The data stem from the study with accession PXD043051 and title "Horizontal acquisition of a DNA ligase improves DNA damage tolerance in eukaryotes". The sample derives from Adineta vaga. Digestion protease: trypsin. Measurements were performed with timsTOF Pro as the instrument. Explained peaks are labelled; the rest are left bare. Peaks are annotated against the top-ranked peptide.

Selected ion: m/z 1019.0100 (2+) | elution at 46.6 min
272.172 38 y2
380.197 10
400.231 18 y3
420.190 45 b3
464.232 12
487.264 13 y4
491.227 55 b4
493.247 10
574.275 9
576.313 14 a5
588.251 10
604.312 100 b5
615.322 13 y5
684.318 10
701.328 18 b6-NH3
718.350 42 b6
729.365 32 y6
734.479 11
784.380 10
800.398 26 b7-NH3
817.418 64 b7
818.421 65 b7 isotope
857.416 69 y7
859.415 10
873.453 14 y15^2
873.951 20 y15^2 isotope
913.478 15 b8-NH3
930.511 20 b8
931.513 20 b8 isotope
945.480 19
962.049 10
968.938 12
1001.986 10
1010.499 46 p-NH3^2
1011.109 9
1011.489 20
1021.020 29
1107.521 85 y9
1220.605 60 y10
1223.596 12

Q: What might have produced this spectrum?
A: YQQAINVLSYQNQSQPR (0.99)

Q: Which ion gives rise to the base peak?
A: The identity of the m/z 604.312 peak is b5: the first 5 residues (YQQAI), charge 1+.